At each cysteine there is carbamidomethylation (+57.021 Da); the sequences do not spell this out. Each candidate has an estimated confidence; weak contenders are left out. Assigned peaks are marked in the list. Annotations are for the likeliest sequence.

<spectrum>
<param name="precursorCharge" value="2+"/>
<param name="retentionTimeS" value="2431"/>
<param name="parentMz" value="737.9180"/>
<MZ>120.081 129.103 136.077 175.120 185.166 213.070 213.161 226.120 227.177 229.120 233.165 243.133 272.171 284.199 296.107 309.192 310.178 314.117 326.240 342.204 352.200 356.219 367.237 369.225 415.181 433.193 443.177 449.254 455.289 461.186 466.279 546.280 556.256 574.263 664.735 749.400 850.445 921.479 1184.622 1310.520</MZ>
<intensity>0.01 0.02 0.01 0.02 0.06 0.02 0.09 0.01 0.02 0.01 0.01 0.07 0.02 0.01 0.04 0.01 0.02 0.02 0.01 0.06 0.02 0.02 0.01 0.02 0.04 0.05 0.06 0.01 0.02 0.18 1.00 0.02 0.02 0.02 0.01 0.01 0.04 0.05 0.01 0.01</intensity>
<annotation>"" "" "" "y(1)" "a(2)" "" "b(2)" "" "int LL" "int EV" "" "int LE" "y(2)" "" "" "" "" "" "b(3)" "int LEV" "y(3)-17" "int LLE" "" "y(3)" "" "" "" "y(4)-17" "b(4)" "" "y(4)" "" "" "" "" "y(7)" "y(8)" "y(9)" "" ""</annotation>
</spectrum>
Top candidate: VLLEVATAPDPPPR [0.99]
Mods: none; Elemental formula: C67H111N17O20; Calculated mass: 1473.8191 Da; Matched intensity: 71%; Cleavages seen: 10 of 13; Residues the ladder does not order: V1-L2, A8-D10

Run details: Organism(s): Homo sapiens. The protease used was trypsin. The fragmentation method was HCD.